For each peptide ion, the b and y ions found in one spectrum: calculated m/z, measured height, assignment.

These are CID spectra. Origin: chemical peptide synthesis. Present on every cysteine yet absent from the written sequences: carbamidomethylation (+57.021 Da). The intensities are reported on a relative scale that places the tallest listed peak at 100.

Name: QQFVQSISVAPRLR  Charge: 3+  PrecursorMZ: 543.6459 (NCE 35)
175.119 1 y(1)
257.124 3 b(2)
271.182 2 y(4) 2+
288.203 1 y(2)
306.701 7 y(5) 2+
356.235 4 y(6) 2+
399.751 27 y(7) 2+
404.193 5 b(3)
444.304 1 y(3)
456.293 11 y(8) 2+
499.809 84 y(9) 2+
503.261 2 b(4)
541.357 1 y(4)
563.838 100 y(10) 2+
612.394 2 y(5)
613.372 42 y(11) 2+
631.320 1 b(5)
671.367 2 b(12) 2+
686.907 41 y(12) 2+
711.462 1 y(6)
718.352 2 b(6)
727.909 2 b(13) 2+
750.936 3 y(13) 2+
798.494 1 y(7)
831.436 1 b(7)
911.578 1 y(8)
918.468 1 b(8)
998.611 1 y(9)
1088.573 1 b(10)

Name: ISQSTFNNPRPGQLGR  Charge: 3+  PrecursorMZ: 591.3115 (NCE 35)
173.116 2 y(3) 2+
175.119 1 y(1)
201.123 6 b(2)
232.140 1 y(2)
237.145 1 y(4) 2+
314.182 2 y(6) 2+
329.182 3 b(3)
345.224 1 y(3)
392.233 2 y(7) 2+
416.214 6 b(4)
440.759 29 y(8) 2+
473.283 1 y(4)
497.781 17 y(9) 2+
517.262 30 b(5)
554.802 30 y(10) 2+
573.289 26 b(10) 2+
627.357 10 y(6)
628.336 76 y(11) 2+
650.326 1 b(12) 2+
664.330 6 b(6)
678.860 56 y(12) 2+
714.355 2 b(13) 2+
722.376 100 y(13) 2+
770.897 1 b(14) 2+
778.373 15 b(7)
786.406 87 y(14) 2+
799.408 1 b(15) 2+
829.922 67 y(15) 2+
880.511 1 y(8)
892.416 3 b(8)
989.469 1 b(9)
1145.570 1 b(10)

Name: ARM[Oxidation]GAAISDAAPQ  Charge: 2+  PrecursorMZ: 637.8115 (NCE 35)
228.146 1 b(2)
244.129 46 y(2)
315.166 3 y(3)
344.184 1 b(7) 2+
375.181 1 b(3)
386.203 1 y(4)
432.202 1 b(4)
445.213 1 b(9) 2+
480.732 1 b(10) 2+
501.230 1 y(5)
503.239 2 b(5)
516.251 2 b(11) 2+
564.777 5 b(12) 2+
574.277 2 b(6)
588.262 6 y(6)
602.293 1 y(12) 2+
687.361 12 b(7)
701.346 1 y(7)
772.384 1 y(8)
774.393 2 b(8)
843.421 1 y(9)
889.420 3 b(9)
900.442 1 y(10)
960.457 7 b(10)
1031.494 100 b(11)
1047.478 1 y(11)
1128.547 1 b(12)

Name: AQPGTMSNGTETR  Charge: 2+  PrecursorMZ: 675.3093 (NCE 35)
200.103 1 b(2)
276.167 1 y(2)
297.156 1 b(3)
339.164 1 y(6) 2+
354.177 1 b(4)
405.209 1 y(3)
455.225 1 b(5)
498.724 1 y(9) 2+
506.257 1 y(4)
527.235 1 y(10) 2+
563.278 1 y(5)
575.761 100 y(11) 2+
586.265 1 b(6)
639.791 1 y(12) 2+
764.353 2 y(7)
787.340 1 b(8)
844.362 1 b(9)
895.394 2 y(8)
945.409 1 b(10)
996.441 1 y(9)
1053.463 1 y(10)
1074.452 1 b(11)
1150.516 17 y(11)
1175.500 1 b(12)

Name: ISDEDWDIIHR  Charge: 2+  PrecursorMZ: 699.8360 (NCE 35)
201.123 2 b(2)
312.178 38 y(2)
316.150 5 b(3)
327.190 1 y(5) 2+
420.230 4 y(6) 2+
425.262 63 y(3)
445.193 6 b(4)
477.743 4 y(7) 2+
538.346 61 y(4)
542.265 31 y(8) 2+
560.220 29 b(5)
599.778 47 y(9) 2+
643.294 89 y(10) 2+
653.373 61 y(5)
746.299 9 b(6)
839.452 100 y(6)
861.326 36 b(7)
954.479 55 y(7)
974.410 32 b(8)
1083.522 18 y(8)
1087.494 10 b(9)
1198.549 24 y(9)
1224.553 38 b(10)
1285.581 16 y(10)

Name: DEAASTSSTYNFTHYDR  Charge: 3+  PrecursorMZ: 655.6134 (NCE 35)
227.108 1 y(3) 2+
245.077 18 b(2)
290.146 1 y(2)
295.638 1 y(4) 2+
316.114 13 b(3)
346.162 1 y(5) 2+
387.151 11 b(4)
453.209 1 y(3)
474.183 3 b(5)
476.717 1 y(7) 2+
558.249 3 y(8) 2+
575.231 3 b(6)
590.268 1 y(4)
608.773 3 y(9) 2+
652.289 1 y(10) 2+
662.263 1 b(7)
691.316 1 y(5)
695.805 19 y(11) 2+
746.329 22 y(12) 2+
749.295 1 b(8)
756.815 1 b(14) 2+
789.845 76 y(13) 2+
825.363 61 y(14) 2+
838.347 1 b(15) 2+
838.384 1 y(6)
850.342 1 b(9)
860.882 100 y(15) 2+
895.861 1 b(16) 2+
925.403 1 y(16) 2+
952.427 1 y(7)
1013.406 1 b(10)
1115.490 1 y(8)
1127.449 1 b(11)
1216.538 1 y(9)
1274.517 1 b(12)
1303.570 1 y(10)
1390.602 1 y(11)
1512.624 1 b(14)

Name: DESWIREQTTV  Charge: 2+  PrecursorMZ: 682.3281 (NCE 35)
219.134 19 y(2)
245.077 9 b(2)
320.182 15 y(3)
332.109 9 b(3)
367.196 1 y(6) 2+
394.190 1 b(6) 2+
448.240 10 y(4)
516.777 8 y(8) 2+
518.188 15 b(4)
522.741 6 b(8) 2+
560.293 37 y(9) 2+
573.265 21 b(9) 2+
577.283 16 y(5)
623.789 100 b(10) 2+
631.272 38 b(5)
733.384 81 y(6)
787.373 34 b(6)
846.468 51 y(7)
916.416 26 b(7)
1032.547 18 y(8)
1044.474 73 b(8)
1119.579 18 y(9)
1145.522 61 b(9)
1246.570 3 b(10)
1248.622 1 y(10)

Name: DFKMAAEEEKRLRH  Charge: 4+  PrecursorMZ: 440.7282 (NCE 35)
142.425 1 y(3) 3+
156.077 13 y(1)
196.102 1 b(3) 2+
213.135 5 y(3) 2+
237.158 5 y(5) 3+
261.623 5 b(4) 2+
263.103 9 b(2)
280.172 5 y(6) 3+
297.141 4 b(5) 2+
312.178 3 y(2)
323.186 9 y(7) 3+
332.660 4 b(6) 2+
355.233 35 y(5) 2+
366.200 7 y(8) 3+
389.879 39 y(9) 3+
391.198 14 b(3)
393.850 2 b(10) 3+
397.181 8 b(7) 2+
413.558 22 y(10) 3+
419.754 30 y(6) 2+
425.262 14 y(3)
445.884 1 b(11) 3+
457.238 16 y(11) 3+
483.578 3 b(12) 3+
484.275 49 y(7) 2+
499.937 100 y(12) 3+
522.238 9 b(4)
526.224 8 b(9) 2+
535.612 13 b(13) 3+
548.797 62 y(8) 2+
548.959 62 y(13) 3+
581.363 3 y(4)
584.315 45 y(9) 2+
590.271 1 b(10) 2+
593.275 16 b(5)
619.834 24 y(10) 2+
664.312 8 b(6)
668.322 4 b(11) 2+
685.354 14 y(11) 2+
709.458 1 y(5)
724.864 4 b(12) 2+
749.401 1 y(12) 2+
793.355 3 b(7)
922.398 2 b(8)
1051.440 1 b(9)

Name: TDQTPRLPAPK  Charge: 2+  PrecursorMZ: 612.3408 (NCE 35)
217.082 4 b(2)
244.166 28 y(2)
263.173 1 y(5) 2+
315.203 3 y(3)
341.224 1 y(6) 2+
345.140 4 b(3)
350.175 1 b(6) 2+
389.750 6 y(7) 2+
412.255 13 y(4)
440.274 5 y(8) 2+
446.188 10 b(4)
455.243 2 b(8) 2+
490.762 6 b(9) 2+
504.303 100 y(9) 2+
525.340 9 y(5)
539.288 10 b(10) 2+
543.241 2 b(5)
561.817 14 y(10) 2+
681.441 5 y(6)
699.342 7 b(6)
778.493 62 y(7)
812.426 21 b(7)
879.541 18 y(8)
909.479 3 b(8)
980.516 77 b(9)
1007.600 4 y(9)
1077.569 4 b(10)
1122.627 1 y(10)

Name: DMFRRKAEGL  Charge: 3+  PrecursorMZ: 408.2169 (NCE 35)
132.102 10 y(1)
189.123 7 y(2)
247.075 3 b(2)
275.626 2 b(4) 2+
318.166 1 y(3)
337.203 4 y(6) 2+
353.676 2 b(5) 2+
389.203 32 y(4)
394.143 11 b(3)
415.254 1 y(7) 2+
417.724 2 b(6) 2+
453.242 5 b(7) 2+
488.788 22 y(8) 2+
517.764 51 b(8) 2+
546.274 100 b(9) 2+
550.244 1 b(4)
554.308 7 y(9) 2+
706.345 1 b(5)
829.500 1 y(7)

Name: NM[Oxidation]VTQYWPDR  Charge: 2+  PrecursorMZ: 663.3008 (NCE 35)
262.086 21 b(2)
290.146 2 y(2)
361.154 13 b(3)
368.674 1 y(5) 2+
387.199 100 y(3)
462.202 8 b(4)
483.227 1 y(7) 2+
573.278 54 y(4)
590.260 8 b(5)
606.279 3 y(9) 2+
736.341 40 y(5)
753.324 27 b(6)
864.400 18 y(6)
939.403 56 b(7)
965.448 48 y(7)
1036.456 1 b(8)
1064.516 32 y(8)
1151.483 2 b(9)

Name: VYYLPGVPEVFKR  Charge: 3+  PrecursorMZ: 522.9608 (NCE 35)
175.119 1 y(1)
263.139 8 b(2)
275.179 1 y(4) 2+
303.214 1 y(2)
388.227 1 y(6) 2+
426.202 6 b(3)
437.761 1 y(7) 2+
450.282 1 y(3)
466.272 1 y(8) 2+
514.798 31 y(9) 2+
539.286 3 b(4)
549.351 1 y(4)
571.340 10 y(10) 2+
636.339 1 b(5)
652.872 100 y(11) 2+
678.393 1 y(5)
693.361 1 b(6)
696.882 1 b(12) 2+
734.403 6 y(12) 2+
775.446 1 y(6)
792.429 1 b(7)
874.515 1 y(7)
889.482 1 b(8)
931.536 1 y(8)
1018.524 1 b(9)
1028.589 1 y(9)
1117.593 1 b(10)